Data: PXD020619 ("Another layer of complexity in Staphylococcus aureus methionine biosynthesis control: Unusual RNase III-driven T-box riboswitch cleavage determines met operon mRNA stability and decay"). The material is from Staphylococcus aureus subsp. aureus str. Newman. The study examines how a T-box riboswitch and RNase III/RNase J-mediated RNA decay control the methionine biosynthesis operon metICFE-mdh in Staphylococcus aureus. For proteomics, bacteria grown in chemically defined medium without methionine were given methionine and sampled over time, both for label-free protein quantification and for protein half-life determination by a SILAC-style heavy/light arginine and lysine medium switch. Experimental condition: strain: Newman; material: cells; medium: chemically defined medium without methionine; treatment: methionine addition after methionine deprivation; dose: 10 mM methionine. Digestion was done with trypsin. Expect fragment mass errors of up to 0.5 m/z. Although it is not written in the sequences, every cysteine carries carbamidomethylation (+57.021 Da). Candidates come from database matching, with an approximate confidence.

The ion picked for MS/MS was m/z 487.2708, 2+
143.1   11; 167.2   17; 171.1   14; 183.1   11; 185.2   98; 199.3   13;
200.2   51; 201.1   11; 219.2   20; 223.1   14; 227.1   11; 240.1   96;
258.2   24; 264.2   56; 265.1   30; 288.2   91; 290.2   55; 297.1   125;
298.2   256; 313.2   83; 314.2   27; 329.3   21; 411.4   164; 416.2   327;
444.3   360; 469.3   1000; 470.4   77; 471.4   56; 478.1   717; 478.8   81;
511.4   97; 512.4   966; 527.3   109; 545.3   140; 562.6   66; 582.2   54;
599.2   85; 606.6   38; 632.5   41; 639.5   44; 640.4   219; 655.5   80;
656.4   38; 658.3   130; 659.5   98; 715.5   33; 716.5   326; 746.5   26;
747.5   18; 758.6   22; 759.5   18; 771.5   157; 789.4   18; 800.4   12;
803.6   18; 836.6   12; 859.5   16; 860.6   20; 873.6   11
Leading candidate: EQGFTILR[Label:13C(6)15N(4)]
Assignment confidence: very high, 99%
Also possible: none found
Modified residues: a heavy SILAC label on R8; Calculated mass: 972.5268 Da; Share of listed intensity explained: 54%; Source protein: Acetyltransferase, GNAT family protein (NWMN_0574, A0A0H3KES2); Protein positions: 131-138
Fragment assignments: 512.4 y4, 478.1 prec-H2O++, 444.3 b4-H2O, 716.5 y6, 298.2 b3-NH3 or y2, 411.4 y3, 771.5 b7-H2O, 545.3 b5-H2O, 658.3 b6-H2O, 297.1 b3-H2O, 185.2 y1, 659.5 y5, 240.1 b2-H2O, 258.2 b2